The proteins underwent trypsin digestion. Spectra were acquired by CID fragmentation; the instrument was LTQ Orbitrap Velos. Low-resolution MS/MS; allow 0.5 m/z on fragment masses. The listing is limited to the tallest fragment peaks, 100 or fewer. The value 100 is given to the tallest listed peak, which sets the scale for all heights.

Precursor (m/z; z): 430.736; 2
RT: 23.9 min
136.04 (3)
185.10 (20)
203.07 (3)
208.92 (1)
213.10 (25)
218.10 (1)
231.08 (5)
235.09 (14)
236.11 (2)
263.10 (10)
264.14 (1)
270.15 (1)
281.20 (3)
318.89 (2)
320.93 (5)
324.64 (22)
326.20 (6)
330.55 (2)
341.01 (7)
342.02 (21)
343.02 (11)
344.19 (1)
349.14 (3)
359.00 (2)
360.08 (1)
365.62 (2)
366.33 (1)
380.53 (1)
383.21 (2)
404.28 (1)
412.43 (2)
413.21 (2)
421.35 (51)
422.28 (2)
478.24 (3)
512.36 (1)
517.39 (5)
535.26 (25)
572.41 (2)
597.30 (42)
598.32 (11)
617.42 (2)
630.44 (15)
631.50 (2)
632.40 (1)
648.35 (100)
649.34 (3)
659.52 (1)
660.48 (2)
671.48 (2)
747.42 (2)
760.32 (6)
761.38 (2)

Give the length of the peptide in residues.
It has 7 residues.

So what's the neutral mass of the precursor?
859.457 Da, which is the difference m/z − 1.00728 multiplied by 2.

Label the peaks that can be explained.
y2 349.14 | y3 478.24 | y4 535.26 | y5 648.35 | y5^2+ 324.64 | b2 213.10 | b3 326.20 | b4 383.21 | b5 512.36 | a2 185.10 | precursor-H2O^2+ 421.35 | y5 M+1 649.34

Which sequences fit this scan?
1. IVIGEC[Propionamide]R (confidence 0.99)

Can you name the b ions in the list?
b2, b3, b4 and b5.

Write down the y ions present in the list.
y2, y3, y4 and y5.

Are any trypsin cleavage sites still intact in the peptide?
No, none.

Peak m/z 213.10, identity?
The ion b2 accounts for m/z 213.10: the first 2 residues (IV), charge 1+.